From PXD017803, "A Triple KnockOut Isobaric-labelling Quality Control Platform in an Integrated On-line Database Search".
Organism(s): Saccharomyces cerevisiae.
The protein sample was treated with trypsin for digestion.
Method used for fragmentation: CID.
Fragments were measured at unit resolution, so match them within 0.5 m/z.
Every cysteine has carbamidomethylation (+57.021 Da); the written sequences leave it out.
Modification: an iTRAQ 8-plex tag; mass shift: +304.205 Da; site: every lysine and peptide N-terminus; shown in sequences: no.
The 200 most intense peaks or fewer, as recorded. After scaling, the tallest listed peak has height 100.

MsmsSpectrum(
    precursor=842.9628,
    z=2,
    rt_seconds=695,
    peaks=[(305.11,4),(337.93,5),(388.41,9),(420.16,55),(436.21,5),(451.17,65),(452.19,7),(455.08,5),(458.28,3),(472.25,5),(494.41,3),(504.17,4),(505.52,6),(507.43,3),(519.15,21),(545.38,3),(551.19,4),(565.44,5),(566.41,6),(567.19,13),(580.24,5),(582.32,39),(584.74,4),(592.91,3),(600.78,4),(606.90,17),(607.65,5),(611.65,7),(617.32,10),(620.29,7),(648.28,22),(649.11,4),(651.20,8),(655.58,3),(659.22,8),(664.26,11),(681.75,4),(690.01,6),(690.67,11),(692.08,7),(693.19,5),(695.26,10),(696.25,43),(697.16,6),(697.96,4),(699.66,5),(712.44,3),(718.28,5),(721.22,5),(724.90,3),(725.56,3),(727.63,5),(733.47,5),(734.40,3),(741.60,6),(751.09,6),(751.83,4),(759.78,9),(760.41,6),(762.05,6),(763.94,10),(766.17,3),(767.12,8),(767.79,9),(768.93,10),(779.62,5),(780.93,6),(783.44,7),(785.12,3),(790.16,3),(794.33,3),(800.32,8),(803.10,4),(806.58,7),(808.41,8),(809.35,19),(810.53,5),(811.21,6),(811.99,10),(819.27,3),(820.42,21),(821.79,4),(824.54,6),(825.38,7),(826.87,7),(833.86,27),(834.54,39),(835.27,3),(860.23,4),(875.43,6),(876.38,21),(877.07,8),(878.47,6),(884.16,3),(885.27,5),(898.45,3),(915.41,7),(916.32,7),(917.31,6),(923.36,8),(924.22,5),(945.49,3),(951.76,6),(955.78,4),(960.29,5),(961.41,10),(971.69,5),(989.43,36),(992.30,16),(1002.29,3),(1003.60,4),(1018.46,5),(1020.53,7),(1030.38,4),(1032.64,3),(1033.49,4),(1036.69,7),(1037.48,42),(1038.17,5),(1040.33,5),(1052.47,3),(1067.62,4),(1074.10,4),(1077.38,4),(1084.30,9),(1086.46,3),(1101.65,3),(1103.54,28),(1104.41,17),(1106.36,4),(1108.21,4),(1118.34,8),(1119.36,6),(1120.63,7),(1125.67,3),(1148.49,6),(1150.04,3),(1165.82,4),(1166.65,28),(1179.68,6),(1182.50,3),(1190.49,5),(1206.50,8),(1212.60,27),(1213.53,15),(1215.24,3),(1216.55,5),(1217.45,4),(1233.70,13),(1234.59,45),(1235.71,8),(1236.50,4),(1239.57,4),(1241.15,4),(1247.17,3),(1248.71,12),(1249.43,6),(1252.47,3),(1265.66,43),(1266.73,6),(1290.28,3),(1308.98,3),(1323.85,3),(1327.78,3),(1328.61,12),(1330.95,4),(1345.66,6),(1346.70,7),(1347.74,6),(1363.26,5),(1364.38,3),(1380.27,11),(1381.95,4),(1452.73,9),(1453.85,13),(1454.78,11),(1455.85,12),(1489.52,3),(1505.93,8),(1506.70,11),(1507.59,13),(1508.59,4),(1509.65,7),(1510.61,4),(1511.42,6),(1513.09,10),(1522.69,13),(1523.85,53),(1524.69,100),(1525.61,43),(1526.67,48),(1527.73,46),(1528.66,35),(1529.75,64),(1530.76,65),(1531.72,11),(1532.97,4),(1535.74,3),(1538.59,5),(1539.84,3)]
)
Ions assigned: 451.17: y(1) +K, 582.32: y(2) +M, 696.25: y(3) +N, 809.35: y(4) +L, 923.36: y(5) +N, 1037.48: y(6) +N, 1166.65: y(7) +E, 1265.66: y(8) +V, 420.16: b(1) +D, 519.15: b(2) +V, 648.28: b(3) +E, 876.38: b(5) +NN, 989.43: b(6) +L, 1103.54: b(7) +N, 1234.59: b(8) +M, 1020.53: y(6)-NH3, 1148.49: y(7)-H2O, 1086.46: b(7)-NH3, 1216.55: b(8)-H2O, 620.29: a(3), 961.41: a(6), 1206.50: a(8), 833.86: parent-H2O²⁺, 452.19: y(1) iso1, 649.11: b(3) iso1, 697.16: y(3) iso1, 810.53: y(4) iso1, 924.22: y(5) iso1, 1104.41: b(7) iso1, 1235.71: b(8) iso1, 1266.73: y(8) iso1
Interpretation: DVENNLNMK
Probability: 0.99
PTMs: only the fixed ones
Chemical formula: C57[13C]14H121N19[15N]2O23S
Monoisotopic mass: 1683.9075 Da
Precursor mass error: +2.1 ppm
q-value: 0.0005
Species: Saccharomyces cerevisiae
Measured neutral mass: 1683.911 Da
Residues the ladder does not order: none